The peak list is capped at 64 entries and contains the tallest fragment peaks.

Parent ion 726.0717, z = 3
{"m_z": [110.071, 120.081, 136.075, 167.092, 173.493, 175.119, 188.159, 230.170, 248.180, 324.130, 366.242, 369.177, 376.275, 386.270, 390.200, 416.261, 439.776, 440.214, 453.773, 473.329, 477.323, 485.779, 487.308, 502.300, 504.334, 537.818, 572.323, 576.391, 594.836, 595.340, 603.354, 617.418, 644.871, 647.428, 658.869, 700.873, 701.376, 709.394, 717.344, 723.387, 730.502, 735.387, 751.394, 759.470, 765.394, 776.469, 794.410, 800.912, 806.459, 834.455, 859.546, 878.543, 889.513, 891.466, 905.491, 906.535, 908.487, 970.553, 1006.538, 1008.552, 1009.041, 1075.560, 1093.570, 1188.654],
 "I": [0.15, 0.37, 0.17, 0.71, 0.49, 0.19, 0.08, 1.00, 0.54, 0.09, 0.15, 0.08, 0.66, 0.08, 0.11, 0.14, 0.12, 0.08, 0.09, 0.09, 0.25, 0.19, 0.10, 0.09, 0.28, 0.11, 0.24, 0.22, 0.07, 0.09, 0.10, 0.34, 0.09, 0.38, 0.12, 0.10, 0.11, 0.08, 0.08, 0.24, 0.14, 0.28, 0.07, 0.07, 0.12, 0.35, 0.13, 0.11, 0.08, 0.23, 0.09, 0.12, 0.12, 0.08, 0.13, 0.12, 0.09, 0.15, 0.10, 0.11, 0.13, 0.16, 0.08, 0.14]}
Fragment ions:
y1+ +K[TMT6plex] 376.275
y2+ +T 477.323
y3+ +V 576.391
y4+ +A 647.428
y5+ +E 776.469
y6+ +H[Carbamidomethyl] 970.553
y6++ 485.779
b3+ +[TMT6plex]-NLD 572.323
b4+ +Y 735.387
b5+ +V 834.455
b6+ +A 905.491
b7+ +T 1006.538
b8+ +S 1093.570
b10++ +IH[Carbamidomethyl] 700.873
b11++ +E 765.394
b12++ +A 800.912
y14-NH3++ 908.487
b8-H2O+ 1075.560
b9-H2O+ 1188.654
a5+ 806.459
imm(H) 110.071
imm(Y) 136.075
cleaved tag 230.170
b10++ M+1 701.376
Best candidate: [TMT6plex]-NLDYVATSIH[Carbamidomethyl]EAVTK[TMT6plex] (0.90)
Molecular formula: C91[13C]8H160N22[15N]2O30
Calculated monoisotopic mass: 2175.1941 Da
Bonds covered: 12 of 14

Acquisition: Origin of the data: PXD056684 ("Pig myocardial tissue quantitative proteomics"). The sample material stems from Sus scrofa domesticus. The sample: strain: Large White; material: myocardial tissue. Digestion enzyme: trypsin. For these measurements the instrument was Orbitrap Fusion and fragmentation was done by HCD.